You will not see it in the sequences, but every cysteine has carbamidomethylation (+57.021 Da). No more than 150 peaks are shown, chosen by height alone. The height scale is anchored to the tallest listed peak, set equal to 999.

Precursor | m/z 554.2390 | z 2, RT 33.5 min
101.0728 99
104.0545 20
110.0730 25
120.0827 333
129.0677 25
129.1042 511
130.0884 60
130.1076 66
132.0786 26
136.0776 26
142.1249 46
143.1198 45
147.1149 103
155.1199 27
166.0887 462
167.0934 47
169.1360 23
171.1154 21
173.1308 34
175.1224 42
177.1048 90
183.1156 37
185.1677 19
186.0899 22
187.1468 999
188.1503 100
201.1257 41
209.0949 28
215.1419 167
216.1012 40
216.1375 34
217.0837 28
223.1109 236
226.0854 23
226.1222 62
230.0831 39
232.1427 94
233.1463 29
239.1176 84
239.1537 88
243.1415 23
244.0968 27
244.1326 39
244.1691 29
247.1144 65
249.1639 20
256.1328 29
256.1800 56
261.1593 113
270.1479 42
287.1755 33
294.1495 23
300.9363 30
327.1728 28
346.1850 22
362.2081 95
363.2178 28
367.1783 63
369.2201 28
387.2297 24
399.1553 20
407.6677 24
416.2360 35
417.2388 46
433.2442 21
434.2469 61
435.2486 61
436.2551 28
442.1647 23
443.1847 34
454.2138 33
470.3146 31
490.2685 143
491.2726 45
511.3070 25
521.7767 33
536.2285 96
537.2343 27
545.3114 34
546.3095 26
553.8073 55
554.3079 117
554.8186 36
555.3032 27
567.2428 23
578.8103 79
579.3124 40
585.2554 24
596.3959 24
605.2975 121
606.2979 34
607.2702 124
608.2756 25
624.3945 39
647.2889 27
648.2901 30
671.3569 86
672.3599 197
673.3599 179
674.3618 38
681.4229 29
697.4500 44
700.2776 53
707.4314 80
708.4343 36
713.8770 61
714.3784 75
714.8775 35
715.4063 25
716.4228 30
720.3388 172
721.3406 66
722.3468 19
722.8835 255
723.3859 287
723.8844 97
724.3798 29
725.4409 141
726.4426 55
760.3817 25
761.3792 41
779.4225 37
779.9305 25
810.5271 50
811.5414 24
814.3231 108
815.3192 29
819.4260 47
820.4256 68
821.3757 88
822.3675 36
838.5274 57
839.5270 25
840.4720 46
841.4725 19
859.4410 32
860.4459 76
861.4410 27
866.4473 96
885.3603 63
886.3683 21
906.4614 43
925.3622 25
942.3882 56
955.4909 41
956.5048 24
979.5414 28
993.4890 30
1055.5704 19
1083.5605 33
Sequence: THQSMDNAGF
Conf.: almost certain, 99%
Chemical formula: C45H66N14O17S | Monoisotopic mass: 1106.4451 Da | Mass error: +16.5 ppm | Bond coverage: 8 of 9 | Specificity: one end was not made by the enzyme | Order not fixed by the main ion series: T1-H2
What each peak is: [(101.0728, "imm Q"), (104.0545, "imm M"), (110.0730, "imm H"), (120.0827, "imm F"), (166.0887, "y1"), (167.0934, "y1 isotope"), (223.1109, "y2"), (239.1176, "b2"), (294.1495, "y3"), (367.1783, "b3"), (399.1553, "b7-NH3++"), (407.6677, "b7++"), (443.1847, "b8++"), (454.2138, "b4"), (567.2428, "b5-H2O"), (585.2554, "b5"), (700.2776, "b6"), (814.3231, "b7"), (815.3192, "b7 isotope"), (885.3603, "b8"), (886.3683, "b8 isotope"), (925.3622, "b9-NH3"), (942.3882, "b9")]

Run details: Recorded for this sample: material: bacterial cells; medium: meat simulation medium; time: exponential growth phase. Proteins were subjected to digestion with trypsin. Spectra were acquired by HCD fragmentation; the instrument was Q Exactive HF-X.